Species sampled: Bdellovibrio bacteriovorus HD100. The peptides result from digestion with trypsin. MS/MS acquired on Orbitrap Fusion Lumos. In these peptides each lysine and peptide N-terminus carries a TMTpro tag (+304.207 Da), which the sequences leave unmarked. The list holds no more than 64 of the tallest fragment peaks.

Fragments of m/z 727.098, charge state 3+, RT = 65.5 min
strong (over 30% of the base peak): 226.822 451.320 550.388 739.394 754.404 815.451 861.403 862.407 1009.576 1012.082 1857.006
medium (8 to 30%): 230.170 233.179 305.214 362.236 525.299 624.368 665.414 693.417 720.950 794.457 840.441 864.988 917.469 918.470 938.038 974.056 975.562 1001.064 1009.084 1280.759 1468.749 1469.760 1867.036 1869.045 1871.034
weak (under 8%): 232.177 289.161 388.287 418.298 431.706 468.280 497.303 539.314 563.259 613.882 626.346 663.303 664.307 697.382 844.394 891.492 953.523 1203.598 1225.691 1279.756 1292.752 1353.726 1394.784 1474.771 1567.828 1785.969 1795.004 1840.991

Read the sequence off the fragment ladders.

The precursor ion (m/z 727.098, charge 3+) has a neutral mass of 2178.272 Da.

The y-ion series, read from the C-terminus, with a start of 19.018 (water plus a proton):
y1 451.320: +432.302 = K(+304.21)
y2 550.388: +99.068 = V
y3 665.414: +115.026 = D
y4 794.457: +129.043 = E
Subtract the last y ion from the whole peptide (MH+): 1384.82 = a gap that this step does not resolve

b series, read from the N-terminus, beginning at a proton (1.007):
b1 362.236: +361.229 = G with the terminal +304.21
b2 525.299: +163.063 = Y
b3 624.368: +99.069 = V
b4 739.394: +115.026 = D
b5 840.441: +101.047 = T
b6 953.523: +113.082 = L/I

The complement of y 794.457 lies 432.31 from b 953.523: K(+304.21)

Peptide match GYVDTLKEDVK; calc. mass 2178.272 Da. These steps cannot tell L from I.

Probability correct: 99%
Identified fragments: 739.394 is b4; 815.451 is b9++; 451.320 is y1; 550.388 is y2; 794.457 is y4; 720.950 is y7++; 305.214 is intact tag; 525.299 is b2; 624.368 is b3; 665.414 is y3; 840.441 is b5; 693.417 is b7++; 362.236 is b1; 864.988 is b10++; 953.523 is b6; 613.882 is y5++; 497.303 is a2